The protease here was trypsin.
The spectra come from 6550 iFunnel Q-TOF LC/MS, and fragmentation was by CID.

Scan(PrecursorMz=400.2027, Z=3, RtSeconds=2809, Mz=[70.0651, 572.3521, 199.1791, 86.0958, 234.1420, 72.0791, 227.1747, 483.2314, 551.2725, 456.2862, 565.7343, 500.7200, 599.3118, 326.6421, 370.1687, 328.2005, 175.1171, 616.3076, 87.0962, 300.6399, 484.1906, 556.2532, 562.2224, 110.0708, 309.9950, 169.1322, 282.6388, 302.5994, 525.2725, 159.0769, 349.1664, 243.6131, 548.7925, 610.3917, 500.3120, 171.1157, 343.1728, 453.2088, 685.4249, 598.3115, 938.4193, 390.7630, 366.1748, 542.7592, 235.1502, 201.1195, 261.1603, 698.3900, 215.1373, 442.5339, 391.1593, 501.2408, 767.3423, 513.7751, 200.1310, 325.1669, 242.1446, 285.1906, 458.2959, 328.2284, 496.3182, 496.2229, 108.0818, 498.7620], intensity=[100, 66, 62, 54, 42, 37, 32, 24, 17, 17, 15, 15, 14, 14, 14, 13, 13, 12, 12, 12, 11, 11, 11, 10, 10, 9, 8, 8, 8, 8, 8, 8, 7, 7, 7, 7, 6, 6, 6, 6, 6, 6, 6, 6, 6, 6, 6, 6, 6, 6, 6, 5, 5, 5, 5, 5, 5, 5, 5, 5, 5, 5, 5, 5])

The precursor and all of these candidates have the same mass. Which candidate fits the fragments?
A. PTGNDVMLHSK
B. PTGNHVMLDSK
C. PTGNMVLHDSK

PTGNMVLHDSK, candidate C. Matched b and y ions per candidate: 4 for A, 5 for B and 7 for C.

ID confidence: 90%
What each peak is: 70.0651 imm. P; 86.0958 imm. L/I; 234.1420 y2; 72.0791 imm. V; 483.2314 b9 2+; 551.2725 y10 2+; 599.3118 y5; 370.1687 b4; 484.1906 b5-NH3; 110.0708 imm. H; 349.1664 y3; 171.1157 a2; 453.2088 internal-LHDS; 366.1748 internal-LHD; 542.7592 y10-NH3 2+; 698.3900 y6